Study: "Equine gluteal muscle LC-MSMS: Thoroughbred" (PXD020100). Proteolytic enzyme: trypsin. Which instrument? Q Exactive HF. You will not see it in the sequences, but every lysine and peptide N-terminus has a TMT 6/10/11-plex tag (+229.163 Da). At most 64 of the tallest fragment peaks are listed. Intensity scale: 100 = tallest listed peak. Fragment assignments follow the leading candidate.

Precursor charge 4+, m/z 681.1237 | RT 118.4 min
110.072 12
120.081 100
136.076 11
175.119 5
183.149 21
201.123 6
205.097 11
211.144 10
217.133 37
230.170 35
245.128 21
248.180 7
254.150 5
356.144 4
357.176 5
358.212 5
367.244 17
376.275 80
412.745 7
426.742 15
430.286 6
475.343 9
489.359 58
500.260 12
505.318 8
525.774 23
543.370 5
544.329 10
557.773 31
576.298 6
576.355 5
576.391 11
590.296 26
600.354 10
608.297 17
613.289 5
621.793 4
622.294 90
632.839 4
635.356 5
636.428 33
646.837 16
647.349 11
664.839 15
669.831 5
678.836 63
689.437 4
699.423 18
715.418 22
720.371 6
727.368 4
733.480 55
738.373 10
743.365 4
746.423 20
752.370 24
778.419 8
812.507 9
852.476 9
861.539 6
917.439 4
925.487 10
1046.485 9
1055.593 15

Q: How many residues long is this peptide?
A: Its length is 20 residues.

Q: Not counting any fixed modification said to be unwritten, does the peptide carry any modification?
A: Yes. Modification entry: oxidation on M7.

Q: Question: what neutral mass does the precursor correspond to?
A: Taking the proton mass 1.00728 off the m/z and then multiplying by 4 gives 2720.466 Da.

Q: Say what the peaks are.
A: y1 = 376.28 | y2 = 489.36 | y3 = 636.43 | y4 = 733.48 | y4 2+ = 367.24 | y6 = 861.54 | b2 = 430.29 | b3 = 543.37 | b5 = 715.42 | b6 = 852.48 | b6 2+ = 426.74 | b7 2+ = 500.26 | b8 2+ = 557.77 | b9 2+ = 622.29 | b10 2+ = 678.84 | b11 2+ = 752.37 | b9-H2O 2+ = 613.29 | b10-H2O 2+ = 669.83 | b11-H2O 2+ = 743.37 | int. PL-CO = 183.15 | int. FG = 205.10 | int. PL = 211.14 | int. FP-CO = 217.13 | int. FP = 245.13 | int. LFP = 358.21 | immonium H = 110.07 | immonium F = 120.08 | intact tag = 230.17

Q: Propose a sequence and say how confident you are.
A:
* TVIGDHM[+15.9949]DELFPLFGAPFLK - 99%

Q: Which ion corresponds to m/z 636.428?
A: At m/z 636.428 the ion is y3, which denotes the last 3 residues (FLK), charge 1+.

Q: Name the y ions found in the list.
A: y1, y2, y3, y4 and y6.